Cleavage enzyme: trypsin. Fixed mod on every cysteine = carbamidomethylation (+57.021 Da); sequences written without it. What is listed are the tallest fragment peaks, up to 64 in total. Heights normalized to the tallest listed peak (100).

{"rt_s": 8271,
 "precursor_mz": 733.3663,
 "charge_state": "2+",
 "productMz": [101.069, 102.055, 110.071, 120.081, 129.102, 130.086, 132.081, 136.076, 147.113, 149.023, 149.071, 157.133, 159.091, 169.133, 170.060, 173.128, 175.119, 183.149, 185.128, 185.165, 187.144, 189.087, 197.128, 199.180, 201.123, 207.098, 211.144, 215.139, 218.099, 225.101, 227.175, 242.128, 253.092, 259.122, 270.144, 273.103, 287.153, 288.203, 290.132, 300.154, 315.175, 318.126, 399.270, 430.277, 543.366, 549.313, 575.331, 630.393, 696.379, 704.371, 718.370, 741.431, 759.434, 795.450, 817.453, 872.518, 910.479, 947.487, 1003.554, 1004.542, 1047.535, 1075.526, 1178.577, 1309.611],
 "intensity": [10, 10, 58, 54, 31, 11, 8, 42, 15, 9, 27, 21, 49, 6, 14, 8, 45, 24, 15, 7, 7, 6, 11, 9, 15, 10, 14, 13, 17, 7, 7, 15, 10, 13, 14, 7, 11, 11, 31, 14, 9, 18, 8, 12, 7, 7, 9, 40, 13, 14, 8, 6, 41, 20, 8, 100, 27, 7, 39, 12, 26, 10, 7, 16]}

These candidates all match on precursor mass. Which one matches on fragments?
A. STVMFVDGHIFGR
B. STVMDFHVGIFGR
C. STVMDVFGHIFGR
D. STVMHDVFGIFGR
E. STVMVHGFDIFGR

D
b and y ion matches: 4 for A, 5 for B, 4 for C, 8 for D and 4 for E.

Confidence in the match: very high
Peaks accounted for: 110.071 immonium H, 120.081 immonium F, 175.119 y(1), 189.087 b(2), 270.144 b(3)-H2O, 549.313 y(5), 696.379 y(6), 795.450 y(7), 910.479 y(8), 1047.535 y(9), 1178.577 y(10)